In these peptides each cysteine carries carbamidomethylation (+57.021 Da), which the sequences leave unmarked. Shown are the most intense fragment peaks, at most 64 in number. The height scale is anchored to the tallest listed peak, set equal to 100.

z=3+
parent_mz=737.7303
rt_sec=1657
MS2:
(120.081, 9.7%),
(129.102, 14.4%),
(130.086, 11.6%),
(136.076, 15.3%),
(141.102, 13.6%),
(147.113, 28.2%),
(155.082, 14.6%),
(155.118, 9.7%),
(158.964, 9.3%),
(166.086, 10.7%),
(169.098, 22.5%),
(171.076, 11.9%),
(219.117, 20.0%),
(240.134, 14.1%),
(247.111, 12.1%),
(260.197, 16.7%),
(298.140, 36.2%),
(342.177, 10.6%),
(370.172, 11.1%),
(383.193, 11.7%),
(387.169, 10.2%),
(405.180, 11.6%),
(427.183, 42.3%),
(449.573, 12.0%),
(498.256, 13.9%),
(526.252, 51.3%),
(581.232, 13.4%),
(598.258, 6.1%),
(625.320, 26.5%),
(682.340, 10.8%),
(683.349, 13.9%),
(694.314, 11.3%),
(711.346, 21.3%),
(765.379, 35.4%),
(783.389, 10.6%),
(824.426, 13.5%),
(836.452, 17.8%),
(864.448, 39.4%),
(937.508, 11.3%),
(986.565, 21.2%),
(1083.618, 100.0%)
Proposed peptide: PAEEVVGTVM(ox)VPGSQNNLLLK 0.98
Mods: oxidation on M10; Formula: C96H163N25O32S; Precursor error: +3.3 ppm; Intensity explained: 73%; Bond coverage: 11 of 20; Measured neutral mass: 2210.169 Da; Specificity: one end was not made by the enzyme; Residues the ladder does not order: P1-A2, V9-V11, G13-L19
Marked peaks: 129.102 y1-H2O, 130.086 y1-NH3, 141.102 a2, 147.113 y1, 155.082 internal PG, 169.098 b2, 219.117 internal VM(ox)-CO, 247.111 internal VM(ox), 260.197 y2, 298.140 b3, 342.177 internal NNL, 370.172 internal PGSQ, 405.180 internal GTVM(ox), 427.183 b4, 498.256 a5, 526.252 b5, 598.258 internal PGSQNN, 625.320 b6, 682.340 b7, 765.379 b8-H2O, 783.389 b8, 864.448 b9-H2O, 986.565 y9, 1083.618 y10

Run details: Taxon: Equus caballus. The sample was digested using trypsin. For these measurements the instrument was Q Exactive.